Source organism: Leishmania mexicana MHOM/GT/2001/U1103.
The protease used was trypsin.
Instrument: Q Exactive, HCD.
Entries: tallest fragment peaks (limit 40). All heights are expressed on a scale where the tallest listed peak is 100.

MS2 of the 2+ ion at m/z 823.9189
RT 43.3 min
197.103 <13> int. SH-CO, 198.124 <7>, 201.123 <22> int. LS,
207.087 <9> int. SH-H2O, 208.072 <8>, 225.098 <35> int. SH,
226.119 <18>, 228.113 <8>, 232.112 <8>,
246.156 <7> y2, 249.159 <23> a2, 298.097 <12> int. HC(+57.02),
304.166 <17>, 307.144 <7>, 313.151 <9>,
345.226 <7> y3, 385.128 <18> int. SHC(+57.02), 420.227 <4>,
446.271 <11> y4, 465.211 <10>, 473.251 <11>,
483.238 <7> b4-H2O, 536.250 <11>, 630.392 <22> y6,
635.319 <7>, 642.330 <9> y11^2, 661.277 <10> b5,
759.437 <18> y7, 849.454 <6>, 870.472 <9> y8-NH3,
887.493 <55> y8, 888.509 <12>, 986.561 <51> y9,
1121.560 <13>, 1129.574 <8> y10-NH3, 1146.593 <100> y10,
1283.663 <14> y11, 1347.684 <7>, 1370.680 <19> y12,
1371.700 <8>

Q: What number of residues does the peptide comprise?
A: Number of residues: 14.

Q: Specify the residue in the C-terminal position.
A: R = arginine.

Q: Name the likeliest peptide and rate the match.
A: YLSHC(+57.02)VQEALTVAR
Conf.: confident, 99%

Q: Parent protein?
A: Uncharacterized protein (LMXM_36_5100, E9ATU4), residues 850 to 863.

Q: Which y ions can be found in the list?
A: y2, y3, y4, y6, y7, y8, y9, y10, y11 and y12.

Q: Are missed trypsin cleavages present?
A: Missed cleavages: none.

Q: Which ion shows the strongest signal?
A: Identity of m/z 1146.593: y10 - the last 10 residues (CVQEALTVAR), charge 1+.